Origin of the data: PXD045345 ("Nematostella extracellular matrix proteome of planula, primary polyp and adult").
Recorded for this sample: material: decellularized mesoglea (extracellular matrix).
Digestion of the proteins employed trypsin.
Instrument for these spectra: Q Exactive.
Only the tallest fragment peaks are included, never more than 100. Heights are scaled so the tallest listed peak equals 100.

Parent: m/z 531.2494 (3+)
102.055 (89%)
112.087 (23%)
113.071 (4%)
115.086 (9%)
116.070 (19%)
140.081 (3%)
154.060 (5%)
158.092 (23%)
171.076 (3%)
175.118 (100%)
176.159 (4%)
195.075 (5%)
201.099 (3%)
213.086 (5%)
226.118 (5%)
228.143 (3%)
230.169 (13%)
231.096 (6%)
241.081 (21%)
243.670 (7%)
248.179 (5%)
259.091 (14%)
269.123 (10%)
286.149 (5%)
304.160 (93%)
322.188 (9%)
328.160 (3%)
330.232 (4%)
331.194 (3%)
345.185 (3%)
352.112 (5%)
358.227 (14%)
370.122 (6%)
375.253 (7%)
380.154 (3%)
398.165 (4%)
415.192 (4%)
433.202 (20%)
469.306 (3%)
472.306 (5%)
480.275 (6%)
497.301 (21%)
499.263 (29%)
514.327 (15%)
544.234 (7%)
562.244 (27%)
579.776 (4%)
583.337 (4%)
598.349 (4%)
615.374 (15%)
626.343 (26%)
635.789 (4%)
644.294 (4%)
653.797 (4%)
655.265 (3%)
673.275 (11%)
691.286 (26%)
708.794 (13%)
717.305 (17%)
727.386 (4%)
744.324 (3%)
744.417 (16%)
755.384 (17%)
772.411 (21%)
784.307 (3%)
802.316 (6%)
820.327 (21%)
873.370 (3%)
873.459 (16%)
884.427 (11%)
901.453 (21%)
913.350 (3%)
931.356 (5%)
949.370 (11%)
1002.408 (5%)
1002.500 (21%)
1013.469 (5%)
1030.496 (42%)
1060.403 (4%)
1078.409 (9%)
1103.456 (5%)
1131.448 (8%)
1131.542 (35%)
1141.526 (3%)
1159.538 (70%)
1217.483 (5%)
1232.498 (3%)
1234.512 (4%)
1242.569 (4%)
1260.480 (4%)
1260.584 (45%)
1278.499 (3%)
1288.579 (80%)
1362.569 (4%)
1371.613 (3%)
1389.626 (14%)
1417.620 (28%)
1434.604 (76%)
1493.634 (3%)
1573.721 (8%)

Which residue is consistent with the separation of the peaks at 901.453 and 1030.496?
Gap of 129.043 observed, consistent with residue mass 129.043 for glutamate (E).

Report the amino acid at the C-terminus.
Arginine, i.e. R.

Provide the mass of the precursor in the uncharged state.
A neutral mass of 1590.726 Da follows from (m/z − 1.00728) × 3.

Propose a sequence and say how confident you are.
[TMT6plex]-QREEEEEEER
Reliability: 99%
Lower-ranked matches: n/a

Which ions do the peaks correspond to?
ion	m/z
Imm-E	102.055
Imm-R-NH3	112.087
y1-NH3	158.092
y1	175.118
cleaved tag	230.169
internal EE-CO	231.096
internal EE-H2O	241.081
internal EE	259.091
y2-H2O	286.149
y2	304.160
b3 2+	322.188
a1	330.232
b1	358.227
y3-H2O	415.192
y3	433.202
b2-NH3	497.301
b2	514.327
y4-H2O	544.234
y4	562.244
a3	615.374
b3-NH3	626.343
b8-H2O 2+	635.789
y5-H2O	673.275
y5	691.286
a4	744.417
b4-NH3	755.384
b4	772.411
y6-H2O	802.316
y6	820.327
a5	873.459
b5-NH3	884.427
b5	901.453
y7-H2O	931.356
y7	949.370
a6	1002.500
b6-NH3	1013.469
b6	1030.496
y8-H2O	1060.403
y8	1078.409
a7	1131.542
b7-H2O	1141.526
b7	1159.538
y9-NH3	1217.483
y9	1234.512
a8	1260.584
b8	1288.579
a9	1389.626
b9	1417.620

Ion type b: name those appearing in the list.
b1, b2, b3, b4, b5, b6, b7, b8 and b9.